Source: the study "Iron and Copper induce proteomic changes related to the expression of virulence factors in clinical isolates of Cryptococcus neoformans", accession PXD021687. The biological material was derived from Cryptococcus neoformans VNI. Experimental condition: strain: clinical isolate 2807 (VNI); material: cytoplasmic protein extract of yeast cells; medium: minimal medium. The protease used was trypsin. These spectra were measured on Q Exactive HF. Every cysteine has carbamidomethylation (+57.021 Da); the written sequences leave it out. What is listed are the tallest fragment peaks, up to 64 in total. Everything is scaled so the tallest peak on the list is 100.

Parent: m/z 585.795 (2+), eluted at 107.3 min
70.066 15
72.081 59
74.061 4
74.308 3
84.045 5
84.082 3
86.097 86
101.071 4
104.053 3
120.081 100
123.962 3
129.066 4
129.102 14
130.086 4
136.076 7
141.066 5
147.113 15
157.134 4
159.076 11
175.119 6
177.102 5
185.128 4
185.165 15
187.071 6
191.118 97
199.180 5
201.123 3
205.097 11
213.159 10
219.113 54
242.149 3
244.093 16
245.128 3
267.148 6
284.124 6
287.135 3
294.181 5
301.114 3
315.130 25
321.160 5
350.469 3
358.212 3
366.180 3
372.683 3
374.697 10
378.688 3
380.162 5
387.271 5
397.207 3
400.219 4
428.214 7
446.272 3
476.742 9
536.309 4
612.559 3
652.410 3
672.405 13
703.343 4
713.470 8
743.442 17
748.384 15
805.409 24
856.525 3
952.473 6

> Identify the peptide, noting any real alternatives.
AFFGPDELFK
Confidence in the match: 99%
Other possibilities: none in contention

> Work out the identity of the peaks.
147.113,y1 +K
294.181,y2 +F
536.309,y4 +EL
748.384,y6 +PD
374.697,y6^2
805.409,y7 +G
952.473,y8 +F
476.742,y8^2
219.113,b2 +AF
366.180,b3 +F
129.102,y1-H2O
130.086,y1-NH3
191.118,a2
177.102,internal-FG-CO
205.097,internal-FG
70.066,imm P
84.045,imm E-H2O
84.082,imm K-NH3
86.097,imm L/I
120.081,imm F

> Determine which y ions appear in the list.
y1, y2, y4, y6, y7 and y8.

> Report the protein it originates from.
RING-type E3 ubiquitin transferase (CNAG_03527, J9VQJ7), residues 279 to 288.